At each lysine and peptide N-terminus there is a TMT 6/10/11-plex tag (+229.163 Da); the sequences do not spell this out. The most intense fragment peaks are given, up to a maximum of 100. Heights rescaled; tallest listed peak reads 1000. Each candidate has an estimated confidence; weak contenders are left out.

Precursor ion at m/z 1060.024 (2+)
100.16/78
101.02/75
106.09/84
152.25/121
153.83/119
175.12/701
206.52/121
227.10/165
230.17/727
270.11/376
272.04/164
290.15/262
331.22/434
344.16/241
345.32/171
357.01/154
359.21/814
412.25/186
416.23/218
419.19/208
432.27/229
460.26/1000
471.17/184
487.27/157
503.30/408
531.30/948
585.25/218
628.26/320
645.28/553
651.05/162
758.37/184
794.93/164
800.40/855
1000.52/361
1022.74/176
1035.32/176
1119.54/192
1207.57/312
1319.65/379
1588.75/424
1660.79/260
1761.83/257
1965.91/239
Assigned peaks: 175.12 = y1, 290.15 = y2, 419.19 = y3, 645.28 = y5, 758.37 = y6, 1119.54 = y9, 1319.65 = y11, 1588.75 = y14, 359.21 = b1, 460.26 = b2, 531.30 = b3, 800.40 = b6, 1000.52 = b8, 628.26 = y5-NH3, 331.22 = a1, 432.27 = a2, 503.30 = a3, 227.10 = int. PE, 270.11 = int. PGD, 471.17 = int. PEED, 230.17 = whole tag
Proposed peptides:
* ETAPGDISPYTIPEEDR | near certain, 99%
Elemental formula: C89[13C]4H144N21[15N]O34; Explained intensity: 72%; From protein: Importin 7 (IPO7, A0A8C0S297); Species: Canis lupus; Precursor neutral mass: 2118.033 Da; Order taken from the database: P4-D6, I7-S8, P9-T11, P13-E14

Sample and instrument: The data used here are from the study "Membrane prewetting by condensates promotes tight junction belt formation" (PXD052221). Biological source: Canis lupus familiaris. Conditions of this sample: strain: MDCK-II. Digestion was done with trypsin. Tandem mass spectra were obtained on Orbitrap Fusion Lumos.